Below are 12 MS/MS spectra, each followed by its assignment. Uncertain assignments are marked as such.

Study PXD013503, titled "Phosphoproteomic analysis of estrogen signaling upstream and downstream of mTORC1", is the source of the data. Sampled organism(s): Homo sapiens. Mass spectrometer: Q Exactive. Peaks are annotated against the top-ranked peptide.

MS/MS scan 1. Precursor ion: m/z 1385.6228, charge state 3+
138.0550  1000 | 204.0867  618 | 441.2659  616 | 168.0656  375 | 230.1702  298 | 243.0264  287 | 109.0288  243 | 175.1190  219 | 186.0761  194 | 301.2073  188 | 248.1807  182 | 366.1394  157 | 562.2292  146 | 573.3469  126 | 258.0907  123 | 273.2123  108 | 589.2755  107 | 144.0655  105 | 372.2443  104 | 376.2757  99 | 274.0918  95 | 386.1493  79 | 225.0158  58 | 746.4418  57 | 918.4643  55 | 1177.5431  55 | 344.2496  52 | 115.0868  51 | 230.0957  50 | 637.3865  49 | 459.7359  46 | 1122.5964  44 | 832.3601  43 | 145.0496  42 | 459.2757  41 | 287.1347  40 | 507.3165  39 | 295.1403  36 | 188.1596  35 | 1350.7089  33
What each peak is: nothing assigned
Match: none found
Observed mass: 4153.847 Da

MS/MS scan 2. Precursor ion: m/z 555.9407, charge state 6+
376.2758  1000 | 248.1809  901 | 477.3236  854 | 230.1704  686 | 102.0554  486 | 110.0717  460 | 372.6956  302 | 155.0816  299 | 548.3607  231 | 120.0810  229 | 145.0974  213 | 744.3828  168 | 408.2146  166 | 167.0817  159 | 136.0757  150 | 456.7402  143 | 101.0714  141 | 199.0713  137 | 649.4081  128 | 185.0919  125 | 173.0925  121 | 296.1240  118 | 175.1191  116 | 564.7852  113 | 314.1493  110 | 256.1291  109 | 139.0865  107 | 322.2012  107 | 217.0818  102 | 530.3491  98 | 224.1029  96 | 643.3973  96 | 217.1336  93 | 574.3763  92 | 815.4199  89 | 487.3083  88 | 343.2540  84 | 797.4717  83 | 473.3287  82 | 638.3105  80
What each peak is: nothing assigned
Match: no reliable match
Observed mass: 3329.601 Da

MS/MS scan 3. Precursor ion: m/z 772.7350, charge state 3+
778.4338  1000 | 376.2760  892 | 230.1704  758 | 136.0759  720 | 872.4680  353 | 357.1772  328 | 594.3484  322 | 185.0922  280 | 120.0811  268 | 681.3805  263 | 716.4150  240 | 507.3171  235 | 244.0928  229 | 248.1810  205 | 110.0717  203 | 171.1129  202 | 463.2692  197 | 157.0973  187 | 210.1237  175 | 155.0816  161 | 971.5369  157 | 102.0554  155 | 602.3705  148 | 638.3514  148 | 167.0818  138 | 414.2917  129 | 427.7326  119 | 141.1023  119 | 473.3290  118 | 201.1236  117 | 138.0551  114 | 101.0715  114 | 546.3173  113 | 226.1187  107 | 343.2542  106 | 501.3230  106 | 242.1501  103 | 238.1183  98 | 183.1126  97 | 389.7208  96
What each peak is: 376.28 [y(1) +K[TMT6plex]]; 507.32 [y(2) +M]; 594.35 [y(3) +S]; 681.38 [y(4) +S]; 778.43 [y(5) +P]; 389.72 [y(5)++]; 343.25 [b(1) +[TMT6plex]-L]; 414.29 [b(2) +A]; 501.32 [b(3) +S]; 602.37 [b(4) +T]; 716.42 [b(5) +N]; 872.47 [b(7)-H3PO4]; 971.54 [b(8)-H3PO4]; 473.33 [a(3)]; 157.10 [internal PS-CO]; 167.08 [internal PS-H2O]; 171.11 [internal LG]; 185.09 [internal PS]; 242.15 [internal LGA]; 244.09 [internal GAD]; 357.18 [internal LGAD]; 230.17 [whole tag]
Match: [TMT6plex]-LASTNS[Phospho]SVLGADLPSSMK[TMT6plex] - 0.55 or [TMT6plex]-LASTNSS[Phospho]VLGADLPSSMK[TMT6plex] - 0.45
These differ only in where the modification sits.
Observed mass: 2315.183 Da

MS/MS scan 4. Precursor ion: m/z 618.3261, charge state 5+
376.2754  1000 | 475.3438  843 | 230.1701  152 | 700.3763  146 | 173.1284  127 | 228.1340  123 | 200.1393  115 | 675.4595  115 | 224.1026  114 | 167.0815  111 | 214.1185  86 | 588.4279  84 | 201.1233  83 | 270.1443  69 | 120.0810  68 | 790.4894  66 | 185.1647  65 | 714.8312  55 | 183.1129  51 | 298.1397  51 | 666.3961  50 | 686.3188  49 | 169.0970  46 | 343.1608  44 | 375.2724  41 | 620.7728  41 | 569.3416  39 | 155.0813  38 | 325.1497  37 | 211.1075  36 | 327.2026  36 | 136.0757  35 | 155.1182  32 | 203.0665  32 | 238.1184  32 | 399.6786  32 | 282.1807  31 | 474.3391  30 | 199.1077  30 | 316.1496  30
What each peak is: nothing assigned
Match: unidentified
Observed mass: 3086.594 Da

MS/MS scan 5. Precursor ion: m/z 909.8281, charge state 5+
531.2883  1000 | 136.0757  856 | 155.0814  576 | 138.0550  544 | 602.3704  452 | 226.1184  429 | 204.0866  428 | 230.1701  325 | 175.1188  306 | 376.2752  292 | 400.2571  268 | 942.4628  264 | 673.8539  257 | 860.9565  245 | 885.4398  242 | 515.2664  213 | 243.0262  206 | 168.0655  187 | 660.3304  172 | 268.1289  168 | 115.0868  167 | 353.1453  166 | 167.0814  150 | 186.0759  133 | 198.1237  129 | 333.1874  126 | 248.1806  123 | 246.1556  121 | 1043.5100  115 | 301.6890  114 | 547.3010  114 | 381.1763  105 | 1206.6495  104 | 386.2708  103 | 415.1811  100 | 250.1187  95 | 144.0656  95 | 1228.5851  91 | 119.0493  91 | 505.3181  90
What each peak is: nothing assigned
Match: no confident match
Observed mass: 4544.104 Da

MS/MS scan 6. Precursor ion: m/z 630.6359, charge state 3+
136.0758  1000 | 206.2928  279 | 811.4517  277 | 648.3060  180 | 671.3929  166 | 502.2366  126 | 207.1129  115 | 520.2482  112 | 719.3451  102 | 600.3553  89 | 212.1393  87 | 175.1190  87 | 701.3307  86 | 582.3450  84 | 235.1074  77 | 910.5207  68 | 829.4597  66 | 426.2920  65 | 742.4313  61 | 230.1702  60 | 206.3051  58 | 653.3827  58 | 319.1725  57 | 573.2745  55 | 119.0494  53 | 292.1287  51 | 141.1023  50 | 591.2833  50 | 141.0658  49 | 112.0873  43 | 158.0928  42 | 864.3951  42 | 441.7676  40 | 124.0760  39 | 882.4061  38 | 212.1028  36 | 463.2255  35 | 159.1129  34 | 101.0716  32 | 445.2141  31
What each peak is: 175.12 [y(1) +R]; 319.17 [y(3) +GS]; 463.23 [y(5) +GS]; 520.25 [y(6) +G]; 591.28 [y(7) +A]; 648.31 [y(8) +G]; 719.35 [y(9) +A]; 882.41 [y(10) +Y]; 426.29 [b(2) +[TMT6plex]-PV]; 600.36 [b(4) +SS]; 671.39 [b(5) +A]; 742.43 [b(6) +A]; 158.09 [y(1)-NH3]; 445.21 [y(5)-H2O]; 502.24 [y(6)-H2O]; 573.27 [y(7)-H2O]; 701.33 [y(9)-H2O]; 864.40 [y(10)-H2O]; 582.35 [b(4)-H2O]; 653.38 [b(5)-H2O]; 811.45 [b(7)-H3PO4]; 910.52 [b(8)-H3PO4]; 207.11 [internal YA-CO]; 235.11 [internal YA]; 292.13 [internal YAG]; 112.09 [imm. R-NH3]; 136.08 [imm. Y]; 230.17 [whole tag]
Match: [TMT6plex]-PVSSAAS[Phospho]VYAGAGGSGSR - 0.98
Precursor mass error: -1.3 ppm | Observed mass: 1888.886 Da

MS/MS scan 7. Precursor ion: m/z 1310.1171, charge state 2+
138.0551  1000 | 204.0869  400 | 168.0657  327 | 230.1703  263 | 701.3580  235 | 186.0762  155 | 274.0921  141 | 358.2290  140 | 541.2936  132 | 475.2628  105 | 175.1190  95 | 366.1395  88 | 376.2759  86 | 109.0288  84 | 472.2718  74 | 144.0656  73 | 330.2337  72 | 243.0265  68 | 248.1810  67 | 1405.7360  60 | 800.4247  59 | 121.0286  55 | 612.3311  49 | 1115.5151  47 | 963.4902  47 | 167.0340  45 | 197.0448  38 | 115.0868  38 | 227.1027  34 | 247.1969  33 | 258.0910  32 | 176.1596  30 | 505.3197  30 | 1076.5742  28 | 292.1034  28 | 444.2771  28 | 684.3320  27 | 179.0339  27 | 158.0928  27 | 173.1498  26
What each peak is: nothing assigned
Match: unknown
Observed mass: 2618.220 Da

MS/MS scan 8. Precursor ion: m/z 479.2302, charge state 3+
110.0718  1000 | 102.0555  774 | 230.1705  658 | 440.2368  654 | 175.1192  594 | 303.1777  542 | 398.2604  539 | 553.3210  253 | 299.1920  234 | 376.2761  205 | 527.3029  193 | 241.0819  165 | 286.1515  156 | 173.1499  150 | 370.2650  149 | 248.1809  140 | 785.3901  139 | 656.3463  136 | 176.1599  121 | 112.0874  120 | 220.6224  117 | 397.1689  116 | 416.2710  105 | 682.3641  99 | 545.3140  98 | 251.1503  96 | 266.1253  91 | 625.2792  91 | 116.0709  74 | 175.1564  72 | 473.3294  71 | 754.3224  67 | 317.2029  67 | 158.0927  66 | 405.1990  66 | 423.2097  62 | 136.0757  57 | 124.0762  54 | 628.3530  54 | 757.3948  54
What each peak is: 175.12 [y(1) +R]; 303.18 [y(2) +Q]; 440.24 [y(3) +H]; 220.62 [y(3)++]; 553.32 [y(4) +L]; 682.36 [y(5) +E]; 397.17 [b(1) +[TMT6plex]-S[Phospho]]; 625.28 [b(3) +VE]; 754.32 [b(4) +E]; 158.09 [y(1)-NH3]; 286.15 [y(2)-NH3]; 423.21 [y(3)-NH3]; 398.26 [b(2)-H3PO4]; 527.30 [b(3)-H3PO4]; 656.35 [b(4)-H3PO4]; 785.39 [b(5)-H3PO4]; 251.15 [internal LH]; 266.13 [internal HQ]; 102.06 [imm. E]; 110.07 [imm. H]; 112.09 [imm. R-NH3]; 230.17 [whole tag]
Match: [TMT6plex]-S[Phospho]VEEELHQR - 0.99
Precursor mass error: -1.4 ppm | Observed mass: 1434.669 Da

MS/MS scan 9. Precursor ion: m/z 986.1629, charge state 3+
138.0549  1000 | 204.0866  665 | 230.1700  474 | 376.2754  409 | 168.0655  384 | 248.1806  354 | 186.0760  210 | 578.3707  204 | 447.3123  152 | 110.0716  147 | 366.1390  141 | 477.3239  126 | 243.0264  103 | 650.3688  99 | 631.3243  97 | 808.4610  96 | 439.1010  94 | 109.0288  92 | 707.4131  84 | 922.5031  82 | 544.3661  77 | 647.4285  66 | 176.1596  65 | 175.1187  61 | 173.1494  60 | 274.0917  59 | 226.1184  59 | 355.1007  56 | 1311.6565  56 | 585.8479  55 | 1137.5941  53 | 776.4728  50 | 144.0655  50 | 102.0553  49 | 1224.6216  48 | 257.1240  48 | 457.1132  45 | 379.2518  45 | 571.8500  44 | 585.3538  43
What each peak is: 376.28 [y(1) +K[TMT6plex]]; 477.32 [y(2) +T]; 578.37 [y(3) +T]; 707.41 [y(4) +E]; 808.46 [y(5) +T]; 922.50 [y(6) +N]; 1137.59 [y(9) +GSA]; 1224.62 [y(10) +S]; 1311.66 [y(11) +S]; 379.25 [b(3)-H3PO4++]; 585.85 [b(7)-H3PO4++]; 650.37 [b(8)-H3PO4++]; 102.06 [imm. E]; 230.17 [whole tag]
Match: [TMT6plex]-TK[TMT6plex]S[Phospho]ENGLEFTSSGSANTETTK[TMT6plex] - 0.60 or [TMT6plex]-T[Phospho]K[TMT6plex]SENGLEFTSSGSANTETTK[TMT6plex] - 0.35
These differ only in where the modification sits.
Observed mass: 2955.467 Da

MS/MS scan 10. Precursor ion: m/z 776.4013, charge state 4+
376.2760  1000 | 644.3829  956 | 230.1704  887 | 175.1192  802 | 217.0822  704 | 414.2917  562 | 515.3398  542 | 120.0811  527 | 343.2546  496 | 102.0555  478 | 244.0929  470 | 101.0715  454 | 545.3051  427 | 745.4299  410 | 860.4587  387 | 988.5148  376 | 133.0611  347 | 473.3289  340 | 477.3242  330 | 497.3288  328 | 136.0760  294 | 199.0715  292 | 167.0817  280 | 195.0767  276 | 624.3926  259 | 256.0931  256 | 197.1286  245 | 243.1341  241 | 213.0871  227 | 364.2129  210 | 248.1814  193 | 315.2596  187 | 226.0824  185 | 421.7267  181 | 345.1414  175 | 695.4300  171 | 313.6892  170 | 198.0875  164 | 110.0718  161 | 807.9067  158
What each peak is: nothing assigned
Match: unidentified
Observed mass: 3101.576 Da

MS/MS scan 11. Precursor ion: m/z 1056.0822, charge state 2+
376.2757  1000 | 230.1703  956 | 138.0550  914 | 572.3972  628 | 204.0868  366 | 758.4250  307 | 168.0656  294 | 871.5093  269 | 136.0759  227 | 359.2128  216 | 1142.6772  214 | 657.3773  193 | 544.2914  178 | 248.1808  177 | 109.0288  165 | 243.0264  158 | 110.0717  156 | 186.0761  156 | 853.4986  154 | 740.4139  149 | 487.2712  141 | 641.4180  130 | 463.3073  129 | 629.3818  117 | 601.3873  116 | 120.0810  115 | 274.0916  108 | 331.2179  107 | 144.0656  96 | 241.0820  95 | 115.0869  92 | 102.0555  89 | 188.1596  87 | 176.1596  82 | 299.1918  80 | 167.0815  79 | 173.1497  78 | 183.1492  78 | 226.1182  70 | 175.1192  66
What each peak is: 376.28 [y(1) +K[TMT6plex]]; 572.40 [y(3) +PV]; 359.21 [b(1) +[TMT6plex]-E]; 487.27 [b(2) +Q]; 544.29 [b(3) +G]; 657.38 [b(4) +L]; 758.43 [b(5) +T]; 871.51 [b(6) +L]; 641.42 [y(4)-H3PO4]; 1142.68 [y(8)-H3PO4]; 740.41 [b(5)-H2O]; 853.50 [b(6)-H2O]; 331.22 [a(1)]; 629.38 [a(4)]; 102.06 [imm. E]; 136.08 [imm. Y]; 230.17 [whole tag]
Match: [TMT6plex]-EQGLTLPLYQS[Phospho]PVK[TMT6plex] - 0.99
Precursor mass error: +0.8 ppm | Observed mass: 2110.150 Da

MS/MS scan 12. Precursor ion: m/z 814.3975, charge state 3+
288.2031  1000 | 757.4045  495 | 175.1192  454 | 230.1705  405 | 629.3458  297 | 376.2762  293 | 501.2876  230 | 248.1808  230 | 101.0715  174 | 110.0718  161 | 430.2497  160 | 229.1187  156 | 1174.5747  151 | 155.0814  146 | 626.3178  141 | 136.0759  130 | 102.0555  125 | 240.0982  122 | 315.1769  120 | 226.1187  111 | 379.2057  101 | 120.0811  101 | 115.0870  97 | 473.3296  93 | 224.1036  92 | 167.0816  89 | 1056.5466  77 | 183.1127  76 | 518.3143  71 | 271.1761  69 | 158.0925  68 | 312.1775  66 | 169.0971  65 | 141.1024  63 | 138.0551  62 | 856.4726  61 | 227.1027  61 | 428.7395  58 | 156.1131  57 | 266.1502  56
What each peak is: 175.12 [y(1) +R]; 312.18 [y(2) +H]; 626.32 [y(4) +QW]; 430.25 [b(2) +[TMT6plex]-AE]; 501.29 [b(3) +A]; 629.35 [b(4) +Q]; 757.40 [b(5) +Q]; 856.47 [b(6) +V]; 1056.55 [b(8) +EA]; 158.09 [y(1)-NH3]; 1174.57 [y(10)-H3PO4]; 101.07 [imm. Q]; 102.06 [imm. E]; 110.07 [imm. H]; 230.17 [whole tag]
Match: [TMT6plex]-AEAQQVEALPGPS[Phospho]LDQWHR - 0.99
Precursor mass error: -1.3 ppm | Observed mass: 2440.171 Da